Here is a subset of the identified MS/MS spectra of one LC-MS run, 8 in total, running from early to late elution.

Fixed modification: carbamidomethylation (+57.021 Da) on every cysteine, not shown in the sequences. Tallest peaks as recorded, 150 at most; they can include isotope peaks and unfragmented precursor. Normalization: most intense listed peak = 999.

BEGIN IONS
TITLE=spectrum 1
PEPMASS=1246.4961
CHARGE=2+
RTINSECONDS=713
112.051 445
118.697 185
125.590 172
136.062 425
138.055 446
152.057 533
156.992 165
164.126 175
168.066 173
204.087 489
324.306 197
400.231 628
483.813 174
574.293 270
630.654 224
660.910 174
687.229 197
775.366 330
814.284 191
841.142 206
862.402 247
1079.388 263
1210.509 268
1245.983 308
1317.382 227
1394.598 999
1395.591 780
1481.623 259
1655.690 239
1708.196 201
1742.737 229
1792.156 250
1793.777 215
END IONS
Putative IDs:
* GGGGGN(+0.98)SSSSSSSSPSSCTSGGSSSPGAR at M+1 [highly likely]
Share of listed intensity explained: 44%; Taxon: Sus scrofa; Precursor neutral mass: 2490.978 Da (M+1 peak); Order not shown by the fragments: G1-S10, P15-S16, S17-T19, G21-S23, P26-R29
Ions assigned:
y4 400.231
y6 574.293
y9 775.366
y10 862.402
b14-H2O 1079.388
y13 1210.509
y15 1394.598
y15 iso1 1395.591
y16 1481.623
y18 1655.690
y19 1742.737

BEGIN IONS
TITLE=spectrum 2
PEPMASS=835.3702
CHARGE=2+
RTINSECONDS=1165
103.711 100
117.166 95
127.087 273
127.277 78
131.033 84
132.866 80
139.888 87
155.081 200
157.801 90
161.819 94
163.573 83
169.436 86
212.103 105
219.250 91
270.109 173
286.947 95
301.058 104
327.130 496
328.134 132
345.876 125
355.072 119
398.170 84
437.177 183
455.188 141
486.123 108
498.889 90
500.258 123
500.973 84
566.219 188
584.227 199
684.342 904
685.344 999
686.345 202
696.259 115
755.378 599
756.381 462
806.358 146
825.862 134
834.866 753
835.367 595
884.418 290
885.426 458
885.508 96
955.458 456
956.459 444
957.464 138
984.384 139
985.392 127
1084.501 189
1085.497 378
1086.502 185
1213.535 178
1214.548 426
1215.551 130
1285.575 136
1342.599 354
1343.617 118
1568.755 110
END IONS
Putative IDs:
* GPGDGAEEAEAPSGGPGGR at M+2 [almost certain]
Share of listed intensity explained: 68%; Taxon: Sus scrofa; Precursor neutral mass: 1668.726 Da (M+2 peak); Order not shown by the fragments: G1-P2, G5-A6, P12-S13, G14-R19
Ions assigned:
a2 127.087
b2 155.081
b3 212.103
PGD internal 270.109
b4 327.130
b4 iso1 328.134
PGDGA internal 398.170
b6-H2O 437.177
b6 455.188
y6 500.258
b7-H2O 566.219
b7 584.227
y8 684.342
y8 iso1 685.344
y8 iso2 686.345
y9 755.378
y9 iso1 756.381
y10 884.418
y10 iso1 885.426
y11 955.458
y11 iso1 956.459
y11 iso2 957.464
b11 984.384
b11 iso1 985.392
y12 1084.501
y12 iso1 1085.497
y12 iso2 1086.502
y13 1213.535
y13 iso1 1214.548
y13 iso2 1215.551

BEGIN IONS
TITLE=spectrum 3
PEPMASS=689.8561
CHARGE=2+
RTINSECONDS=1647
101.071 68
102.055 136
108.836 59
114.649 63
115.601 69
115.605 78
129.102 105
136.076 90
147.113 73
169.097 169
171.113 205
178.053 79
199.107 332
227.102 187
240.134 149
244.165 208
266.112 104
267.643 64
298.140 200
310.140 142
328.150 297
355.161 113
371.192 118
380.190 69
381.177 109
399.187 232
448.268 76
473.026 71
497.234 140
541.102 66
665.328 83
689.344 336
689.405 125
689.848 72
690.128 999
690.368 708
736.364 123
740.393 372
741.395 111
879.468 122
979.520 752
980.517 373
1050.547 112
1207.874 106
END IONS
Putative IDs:
* TPEAPAAPAADAAPK at M+1 [highly likely]
Share of listed intensity explained: 56%; Precursor neutral mass: 1377.698 Da (M+1 peak); Order not shown by the fragments: T1-P2, P5-A7, P8-A13
Ions assigned:
immonium E 102.055
y1-H2O 129.102
y1 147.113
AP internal 169.097
a2 171.113
b2 199.107
PE internal 227.102
APA internal 240.134
y2 244.165
PEA internal 298.140
b3-H2O 310.140
b3 328.150
PAAD internal 355.161
a4 371.192
b4-H2O 381.177
b4 399.187
PAADAA internal 497.234
y8 740.393
y8 iso1 741.395
y11 979.520
y11 iso1 980.517
y12 1050.547

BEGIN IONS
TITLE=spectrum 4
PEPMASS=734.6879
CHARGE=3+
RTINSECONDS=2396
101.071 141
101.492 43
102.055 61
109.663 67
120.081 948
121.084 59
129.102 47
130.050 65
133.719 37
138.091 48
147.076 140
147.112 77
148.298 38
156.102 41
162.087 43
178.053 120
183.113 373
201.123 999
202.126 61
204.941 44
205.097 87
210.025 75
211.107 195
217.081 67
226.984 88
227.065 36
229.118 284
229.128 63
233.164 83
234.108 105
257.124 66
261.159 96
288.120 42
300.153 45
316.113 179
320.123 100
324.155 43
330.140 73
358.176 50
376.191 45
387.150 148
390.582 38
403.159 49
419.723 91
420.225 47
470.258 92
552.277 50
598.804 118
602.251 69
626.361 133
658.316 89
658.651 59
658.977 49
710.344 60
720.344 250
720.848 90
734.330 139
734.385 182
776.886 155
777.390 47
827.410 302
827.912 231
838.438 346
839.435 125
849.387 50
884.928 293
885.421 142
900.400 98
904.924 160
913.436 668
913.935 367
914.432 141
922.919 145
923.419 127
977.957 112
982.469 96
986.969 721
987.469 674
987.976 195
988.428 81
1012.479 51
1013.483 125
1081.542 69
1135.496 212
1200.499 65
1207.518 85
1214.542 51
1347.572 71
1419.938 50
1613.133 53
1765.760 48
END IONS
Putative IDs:
* EVFGDTLNESRDPDRPPEK at M+1 [almost certain]
Share of listed intensity explained: 66%; Precursor neutral mass: 2201.042 Da (M+1 peak); Order not shown by the fragments: E1-V2, N8-E9, S10-D12, P13-D14, P16-E18
Ions assigned:
a1 102.055
immonium F 120.081
immonium F iso1 121.084
y1-H2O 129.102
y1 147.112
a2 201.123
a2 iso1 202.126
FG internal 205.097
b2-H2O 211.107
DT internal 217.081
b2 229.118
FGD internal 320.123
PPE internal 324.155
b3-H2O 358.176
y7++ 419.723
y7++ iso1 420.225
y4 470.258
y10++ 598.804
y5 626.361
y17+++ 658.316
y17+++ iso1 658.651
y12++ 720.344
y12++ iso1 720.848
y13++ 776.886
y13++ iso1 777.390
y14++ 827.410
y14++ iso1 827.912
y7 838.438
y7 iso1 839.435
y15++ 884.928
y16-NH3++ 904.924
y16++ 913.436
y16++ iso1 913.935
y16++ iso2 914.432
y17-H2O++ 977.957
y17++ 986.969
y17++ iso1 987.469
y17++ iso2 987.976
b9-NH3 988.428

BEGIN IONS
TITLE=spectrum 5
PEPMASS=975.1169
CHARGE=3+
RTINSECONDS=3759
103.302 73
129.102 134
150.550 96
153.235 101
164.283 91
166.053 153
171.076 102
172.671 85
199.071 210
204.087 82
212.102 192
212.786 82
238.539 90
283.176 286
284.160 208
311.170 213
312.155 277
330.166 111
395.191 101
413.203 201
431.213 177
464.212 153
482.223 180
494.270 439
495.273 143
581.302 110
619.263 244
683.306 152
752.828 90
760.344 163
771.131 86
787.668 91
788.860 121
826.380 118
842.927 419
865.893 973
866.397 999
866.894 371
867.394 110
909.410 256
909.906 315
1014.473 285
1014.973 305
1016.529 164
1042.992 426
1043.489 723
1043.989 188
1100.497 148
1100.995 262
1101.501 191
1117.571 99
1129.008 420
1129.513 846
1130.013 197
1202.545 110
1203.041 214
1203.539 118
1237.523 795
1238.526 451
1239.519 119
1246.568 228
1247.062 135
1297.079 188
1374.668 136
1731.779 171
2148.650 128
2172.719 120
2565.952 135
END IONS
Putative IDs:
* ESLTSFGN(+0.98)GPLSPGGPGKPGGGGGGSGSSSMSR at M+2 [highly likely]
Share of listed intensity explained: 75%; Precursor neutral mass: 2922.329 Da (M+2 peak); Order not shown by the fragments: E1-L3, P10-L11, P13-G14, P16-G17, P19-R33
Ions assigned:
b2-H2O 199.071
PGG internal 212.102
PGK internal 283.176
b3-H2O 312.155
b3 330.166
b4-H2O 413.203
b4 431.213
PGGPGK internal 494.270
PGGPGK internal iso1 495.273
y15++ 619.263
y16++ 683.306
y18++ 760.344
y19++ 788.860
b18++ 842.927
y21++ 865.893
y21++ iso1 866.397
y21++ iso2 866.894
y21++ iso3 867.394
y22++ 909.410
y22++ iso1 909.906
y24++ 1014.473
y24++ iso1 1014.973
y25++ 1042.992
y25++ iso1 1043.489
y25++ iso2 1043.989
y26++ 1100.497
y26++ iso1 1100.995
y26++ iso2 1101.501
y27++ 1129.008
y27++ iso1 1129.513
y27++ iso2 1130.013
y28++ 1202.545
y28++ iso1 1203.041
y28++ iso2 1203.539
y15 1237.523
y15 iso1 1238.526
y15 iso2 1239.519

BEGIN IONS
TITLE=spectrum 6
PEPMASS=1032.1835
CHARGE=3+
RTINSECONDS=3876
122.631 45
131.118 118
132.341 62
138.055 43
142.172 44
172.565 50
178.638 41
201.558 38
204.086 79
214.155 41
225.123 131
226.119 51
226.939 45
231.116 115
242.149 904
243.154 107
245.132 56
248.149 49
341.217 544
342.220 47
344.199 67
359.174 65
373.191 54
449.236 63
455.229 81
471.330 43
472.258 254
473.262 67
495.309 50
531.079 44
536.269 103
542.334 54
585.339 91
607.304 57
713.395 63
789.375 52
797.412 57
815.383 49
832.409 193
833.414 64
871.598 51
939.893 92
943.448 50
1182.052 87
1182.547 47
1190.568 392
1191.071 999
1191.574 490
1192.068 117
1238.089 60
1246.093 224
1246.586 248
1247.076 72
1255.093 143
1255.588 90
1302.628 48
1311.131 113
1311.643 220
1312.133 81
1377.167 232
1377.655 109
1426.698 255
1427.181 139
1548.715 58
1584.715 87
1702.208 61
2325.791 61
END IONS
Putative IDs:
* IQVMIQPSEDIVRPEN(+0.98)GPEQPQASGSASK at M+1 [highly likely]
Share of listed intensity explained: 76%; Precursor neutral mass: 3093.529 Da (M+1 peak); Order not shown by the fragments: I1-Q2, P7-R13, P14-Q20, P21-Q22, G25-K29
Ions assigned:
a2 214.155
y5++ 225.123
QP internal 226.119
VM internal 231.116
b2 242.149
b2 iso1 243.154
MI internal 245.132
b3 341.217
b3 iso1 342.220
VMI internal 344.199
y8-H2O++ 359.174
MIQ internal 373.191
y5 449.236
b4-NH3 455.229
b4 472.258
b4 iso1 473.262
y6 536.269
b5 585.339
y7 607.304
b6 713.395
y9-NH3 815.383
y9 832.409
y9 iso1 833.414
y10-NH3 943.448
y23-H2O++ 1182.052
y23-H2O++ iso1 1182.547
y23++ 1191.071
y23++ iso1 1191.574
y23++ iso2 1192.068
y24-H2O++ 1246.093
y24-H2O++ iso1 1246.586
y24++ 1255.093
y24++ iso1 1255.588
y25-H2O++ 1302.628
y25++ 1311.643
y25++ iso1 1312.133
y26++ 1377.167
y27++ 1426.698
y16 1584.715

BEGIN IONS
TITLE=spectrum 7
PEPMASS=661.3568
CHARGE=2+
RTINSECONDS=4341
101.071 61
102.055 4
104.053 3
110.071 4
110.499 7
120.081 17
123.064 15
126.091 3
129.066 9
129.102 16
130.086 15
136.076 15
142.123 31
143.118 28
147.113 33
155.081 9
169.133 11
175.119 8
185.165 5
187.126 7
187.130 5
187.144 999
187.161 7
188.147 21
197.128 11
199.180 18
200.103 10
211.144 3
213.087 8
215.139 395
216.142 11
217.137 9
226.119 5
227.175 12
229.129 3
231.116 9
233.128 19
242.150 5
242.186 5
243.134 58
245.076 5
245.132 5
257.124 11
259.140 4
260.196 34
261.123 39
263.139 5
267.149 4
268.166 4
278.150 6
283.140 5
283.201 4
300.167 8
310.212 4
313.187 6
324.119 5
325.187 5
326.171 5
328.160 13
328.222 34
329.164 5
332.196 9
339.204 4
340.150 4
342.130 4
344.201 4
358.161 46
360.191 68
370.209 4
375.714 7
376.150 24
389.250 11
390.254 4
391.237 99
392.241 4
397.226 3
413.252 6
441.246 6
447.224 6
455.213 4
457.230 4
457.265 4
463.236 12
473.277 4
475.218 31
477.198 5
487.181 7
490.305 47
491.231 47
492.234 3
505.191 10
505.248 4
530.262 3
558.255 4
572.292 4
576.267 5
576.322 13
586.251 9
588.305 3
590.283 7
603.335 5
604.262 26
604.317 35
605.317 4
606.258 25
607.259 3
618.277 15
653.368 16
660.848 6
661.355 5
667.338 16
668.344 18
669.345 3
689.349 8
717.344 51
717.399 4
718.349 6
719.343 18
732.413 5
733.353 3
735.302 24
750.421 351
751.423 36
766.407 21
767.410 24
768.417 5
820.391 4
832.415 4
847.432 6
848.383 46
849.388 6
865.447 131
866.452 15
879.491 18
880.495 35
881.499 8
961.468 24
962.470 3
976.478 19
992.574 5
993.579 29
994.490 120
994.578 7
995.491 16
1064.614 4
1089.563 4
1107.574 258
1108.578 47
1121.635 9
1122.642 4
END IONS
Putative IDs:
* TILEDPYVMLK [almost certain]
Share of listed intensity explained: 78%; Precursor neutral mass: 1320.699 Da; Order not shown by the fragments: T1-I2
Ions assigned:
immonium E 102.055
immonium M 104.053
y1-H2O 129.102
y1-NH3 130.086
immonium Y 136.076
y1 147.113
a2 187.144
a2 iso1 188.147
b2-H2O 197.128
IL-CO internal 199.180
DP internal 213.087
b2 215.139
b2 iso1 216.142
ML-CO internal 217.137
IL internal 227.175
VM internal 231.116
PY-CO internal 233.128
y2-H2O 242.186
LE internal 243.134
ED internal 245.076
ML internal 245.132
y2 260.196
PY internal 261.123
YV internal 263.139
b3-H2O 310.212
EDP-H2O internal 324.119
b3 328.222
LED-H2O internal 340.150
EDP internal 342.130
VML internal 344.201
LED internal 358.161
PYV internal 360.191
y6++ 375.714
DPY internal 376.150
y3 391.237
y3 iso1 392.241
LEDP internal 455.213
b4 457.265
y4-NH3 473.277
DPYV internal 475.218
y4 490.305
PYVM internal 491.231
PYVM internal iso1 492.234
EDPY internal 505.191
b5 572.292
PYVML internal 604.317
PYVML internal iso1 605.317
y5 653.368
prec++ 661.355
y6 750.421
y6 iso1 751.423
b7 832.415
y7-H2O 847.432
y7 865.447
y7 iso1 866.452
y8-H2O 976.478
y8 994.490
y8 iso1 995.491
y9-H2O 1089.563
y9 1107.574
y9 iso1 1108.578

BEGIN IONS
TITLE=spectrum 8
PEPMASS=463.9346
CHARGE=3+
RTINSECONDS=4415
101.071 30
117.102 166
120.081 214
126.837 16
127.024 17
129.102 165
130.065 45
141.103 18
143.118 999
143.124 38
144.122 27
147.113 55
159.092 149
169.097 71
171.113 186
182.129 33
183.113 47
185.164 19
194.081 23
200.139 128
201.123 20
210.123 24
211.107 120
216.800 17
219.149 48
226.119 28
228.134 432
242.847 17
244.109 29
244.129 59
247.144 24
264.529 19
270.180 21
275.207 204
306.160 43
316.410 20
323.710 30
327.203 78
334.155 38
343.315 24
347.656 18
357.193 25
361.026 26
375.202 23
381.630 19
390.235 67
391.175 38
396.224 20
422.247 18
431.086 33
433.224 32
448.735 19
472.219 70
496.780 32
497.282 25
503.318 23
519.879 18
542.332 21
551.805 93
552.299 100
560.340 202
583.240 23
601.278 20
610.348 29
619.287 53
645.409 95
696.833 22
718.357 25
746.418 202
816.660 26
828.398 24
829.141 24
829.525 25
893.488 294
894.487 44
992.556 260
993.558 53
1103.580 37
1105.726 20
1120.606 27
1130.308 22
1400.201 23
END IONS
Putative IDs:
* GIVQVFWGLDKK [almost certain]
Share of listed intensity explained: 77%; Precursor neutral mass: 1388.782 Da; Order not shown by the fragments: G1-I2
Ions assigned:
immonium Q 101.071
immonium F 120.081
y1-H2O 129.102
a2 143.118
a2 iso1 144.122
y1 147.113
immonium W 159.092
b2 171.113
VQ-CO internal 200.139
VF-CO internal 219.149
VQ internal 228.134
WG internal 244.109
DK internal 244.129
VF internal 247.144
b3 270.180
y2 275.207
FW-CO internal 306.160
VQV internal 327.203
FW internal 334.155
WGL internal 357.193
QVF internal 375.202
y3 390.235
FWG internal 391.175
VFW internal 433.224
WGLD internal 472.219
y8++ 496.780
y8++ iso1 497.282
y4 503.318
y5-H2O 542.332
y9-H2O++ 551.805
y9-NH3++ 552.299
y5 560.340
y10++ 610.348
y6 746.418
y7 893.488
y7 iso1 894.487
y8 992.556
y8 iso1 993.558
y9-NH3 1103.580
y9 1120.606

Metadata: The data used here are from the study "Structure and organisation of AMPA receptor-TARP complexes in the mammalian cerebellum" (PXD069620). The sample material stems from Sus scrofa domesticus. Native AMPA receptor complexes were purified from pig cerebellar synaptosomes with a GluA4-selective nanobody and analysed by label-free semi-quantitative proteomics to define core subunit and auxiliary subunit (TARP) composition. Triplicate purifications compared digitonin solubilisation, solubilisation with LMNG, and digitonin solubilisation after immunodepletion of GluA2. Synaptosomes were solubilised in digitonin or LMNG, with optional anti-GluA2 pre-depletion, then GluA4 complexes were purified by nanobody. Eluates were reduced, alkylated and trypsin-digested, then desalted on stage tips. Nano-LC C18 Q Exactive Plus DDA top15; MaxQuant LFQ/iBAQ. The sample: material: cerebellar synaptosome AMPA receptor complexes; treatment: GluA4 nanobody (Nb74) pull-down. Peptides were generated by digestion with trypsin. Setup: Q Exactive Plus, HCD.